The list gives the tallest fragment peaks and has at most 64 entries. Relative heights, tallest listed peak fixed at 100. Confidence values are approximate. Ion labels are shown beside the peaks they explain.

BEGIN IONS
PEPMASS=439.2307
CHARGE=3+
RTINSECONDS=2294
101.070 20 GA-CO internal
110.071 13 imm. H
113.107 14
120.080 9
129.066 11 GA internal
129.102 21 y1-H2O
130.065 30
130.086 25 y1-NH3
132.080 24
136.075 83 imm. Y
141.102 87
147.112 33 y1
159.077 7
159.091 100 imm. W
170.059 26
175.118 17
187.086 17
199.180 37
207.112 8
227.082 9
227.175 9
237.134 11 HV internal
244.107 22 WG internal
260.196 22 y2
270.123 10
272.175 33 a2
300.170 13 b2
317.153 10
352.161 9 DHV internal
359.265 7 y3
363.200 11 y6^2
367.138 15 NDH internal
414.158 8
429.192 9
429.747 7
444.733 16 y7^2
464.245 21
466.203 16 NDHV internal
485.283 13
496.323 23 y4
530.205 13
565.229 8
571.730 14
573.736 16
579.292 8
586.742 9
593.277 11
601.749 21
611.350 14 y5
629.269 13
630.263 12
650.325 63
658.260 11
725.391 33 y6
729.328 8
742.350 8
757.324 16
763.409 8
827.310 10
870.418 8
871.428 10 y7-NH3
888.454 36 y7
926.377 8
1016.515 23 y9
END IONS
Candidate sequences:
* IWGAYNDHVLK	almost certain
Modifications: none; Calculated monoisotopic mass: 1314.6721 Da; Mass error: -1.4 ppm; Matched intensity: 49%; Backbone bonds with an ion: 8 of 10; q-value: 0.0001; Stretches of unproven order: I1-W2, G3-A4

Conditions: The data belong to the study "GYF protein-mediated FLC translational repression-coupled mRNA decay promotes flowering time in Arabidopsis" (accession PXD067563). Organism(s): Arabidopsis thaliana. Conditions of this sample: material: seedlings; time: 1 week old; genotype: wild type; treatment: GFP-Trap pull-down; extract: GFP-Trap immunoprecipitate, on-bead digest. Enzyme: trypsin. Run on Orbitrap Eclipse, fragmented with HCD.